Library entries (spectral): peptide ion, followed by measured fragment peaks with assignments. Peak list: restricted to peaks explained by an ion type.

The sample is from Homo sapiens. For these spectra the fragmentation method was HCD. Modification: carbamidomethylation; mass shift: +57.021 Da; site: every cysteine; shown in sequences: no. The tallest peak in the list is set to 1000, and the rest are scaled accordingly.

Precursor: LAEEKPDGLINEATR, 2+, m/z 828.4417
- (157.135,41) a2
- (175.121,26) y1
- (185.131,114) b2
- (201.089,31) int. AE
- (240.137,145) int. EK-H2O
- (241.085,16) int. EE-H2O
- (258.149,51) int. EK
- (259.096,73) int. EE
- (314.176,116) b3
- (330.134,49) int. AEE
- (347.209,16) y3
- (369.180,39) int. EEK-H2O
- (387.192,15) int. EEK
- (415.223,29) a4
- (443.219,136) b4
- (476.249,12) y4
- (543.289,37) y10 2+
- (553.305,11) b5-H2O
- (571.317,43) b5
- (590.299,50) y5
- (607.341,90) y11 2+
- (662.852,11) y12-H2O 2+
- (671.858,43) y12 2+
- (703.378,35) y6
- (727.875,27) y13-NH3 2+
- (736.383,54) y13 2+
- (771.896,52) y14 2+
- (783.398,33) b7
- (816.471,10) y7
- (819.433,38) parent-H2O 2+
- (873.488,191) y8
- (988.511,43) y9
- (1066.594,13) b10
- (1067.574,13) y10-H2O
- (1068.550,14) y10-NH3
- (1085.574,1000) y10
- (1213.684,70) y11
- (1342.709,41) y12
Certainty: 0.99

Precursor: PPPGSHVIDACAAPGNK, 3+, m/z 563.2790
- (155.082,131) int. PG
- (167.118,53) a2
- (244.129,110) y2-NH3
- (261.156,96) y2
- (269.124,125) int. PGN
- (287.142,364) b6 2+
- (336.677,289) b7 2+
- (379.172,50) int. PGSH
- (398.203,130) y4-NH3
- (415.231,1000) y4
- (450.736,171) b9 2+
- (476.225,121) int. PPGSH
- (486.265,276) y5
- (530.928,103) y16 3+
- (531.263,159) y16 3+ isotope
- (557.304,191) y6
- (566.267,217) b11 2+
- (573.279,410) b6
- (575.291,119) int. PPGSHV
- (672.349,156) b7
- (717.340,116) y7
- (747.363,294) y15 2+
- (788.370,167) y8
- (795.888,225) y16 2+
- (903.400,316) y9
- (1016.490,247) y10
Certainty: 0.99